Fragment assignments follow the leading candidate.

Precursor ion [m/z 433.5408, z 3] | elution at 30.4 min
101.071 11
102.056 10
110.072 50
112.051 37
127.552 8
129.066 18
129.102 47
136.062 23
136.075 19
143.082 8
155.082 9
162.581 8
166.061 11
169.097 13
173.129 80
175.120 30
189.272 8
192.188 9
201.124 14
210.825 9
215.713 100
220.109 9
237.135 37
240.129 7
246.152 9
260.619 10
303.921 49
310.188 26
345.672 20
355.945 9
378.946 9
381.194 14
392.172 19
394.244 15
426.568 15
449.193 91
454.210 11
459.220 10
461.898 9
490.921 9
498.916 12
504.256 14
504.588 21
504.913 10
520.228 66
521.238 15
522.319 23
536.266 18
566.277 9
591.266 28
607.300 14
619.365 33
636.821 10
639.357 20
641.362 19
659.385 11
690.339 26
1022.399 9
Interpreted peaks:
110.072: Imm-H
175.120: y1
237.135: b2
260.619: y5²⁺
345.672: b7-H2O²⁺
381.194: b8-H2O²⁺
392.172: y3
449.193: y4
520.228: y5
536.266: b5
591.266: y6
607.300: b6
690.339: b7-H2O
Leading candidate: VHPAMATAAGGC(cam)R [high, 99%]
Elemental formula: C52H87N19O16S2
Calculated monoisotopic mass: 1297.6020 Da
Mass error: -1.1 ppm
Intensity explained: 34%
Cleavages seen: 8 of 12
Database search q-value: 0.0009
Source protein: Splicing factor 1 (Sf1, F6SRV1)
Taxon: Mus musculus
Observed mass: 1297.601 Da

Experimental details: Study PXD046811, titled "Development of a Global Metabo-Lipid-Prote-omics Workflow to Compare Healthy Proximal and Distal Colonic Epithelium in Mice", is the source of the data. organism=Mus musculus. Proteins were proteolysed with trypsin. These are HCD spectra acquired on Q Exactive HF-X.